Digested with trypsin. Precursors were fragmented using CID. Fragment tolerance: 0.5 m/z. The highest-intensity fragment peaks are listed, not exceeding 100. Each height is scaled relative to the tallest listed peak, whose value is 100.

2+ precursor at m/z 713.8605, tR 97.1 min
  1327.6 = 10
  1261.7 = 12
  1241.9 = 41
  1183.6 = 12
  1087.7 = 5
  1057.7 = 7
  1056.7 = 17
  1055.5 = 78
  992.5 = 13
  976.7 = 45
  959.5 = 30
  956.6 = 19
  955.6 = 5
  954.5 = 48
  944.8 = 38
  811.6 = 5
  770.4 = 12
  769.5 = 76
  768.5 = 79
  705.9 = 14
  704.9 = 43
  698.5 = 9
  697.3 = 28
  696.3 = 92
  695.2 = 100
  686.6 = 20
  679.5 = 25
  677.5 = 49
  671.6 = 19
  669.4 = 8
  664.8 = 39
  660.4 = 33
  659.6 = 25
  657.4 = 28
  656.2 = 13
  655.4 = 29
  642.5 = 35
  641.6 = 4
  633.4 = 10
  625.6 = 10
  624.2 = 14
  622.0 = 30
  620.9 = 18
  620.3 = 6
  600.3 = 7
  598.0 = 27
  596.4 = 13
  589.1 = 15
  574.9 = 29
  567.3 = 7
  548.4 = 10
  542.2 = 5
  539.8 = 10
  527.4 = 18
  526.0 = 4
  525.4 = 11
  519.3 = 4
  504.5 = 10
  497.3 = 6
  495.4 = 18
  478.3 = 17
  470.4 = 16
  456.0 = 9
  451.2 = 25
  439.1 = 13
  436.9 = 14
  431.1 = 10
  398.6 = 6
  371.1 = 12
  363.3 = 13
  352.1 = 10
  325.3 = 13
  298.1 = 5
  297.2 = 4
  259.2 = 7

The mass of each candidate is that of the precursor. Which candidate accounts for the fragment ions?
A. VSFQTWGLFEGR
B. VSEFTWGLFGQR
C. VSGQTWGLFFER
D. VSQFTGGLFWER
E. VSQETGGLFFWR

Answer: C

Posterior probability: 99%
Identified fragments: 451.2 -> y3; 519.3 -> y8-H2O++; 620.9 -> y10++; 664.8 -> y11++; 704.9 -> p-H2O++; 768.5 -> y6; 811.6 -> b8-H2O; 954.5 -> y7; 955.6 -> y7 M+1; 959.5 -> b9-NH3; 1055.5 -> y8; 1183.6 -> y9; 1327.6 -> y11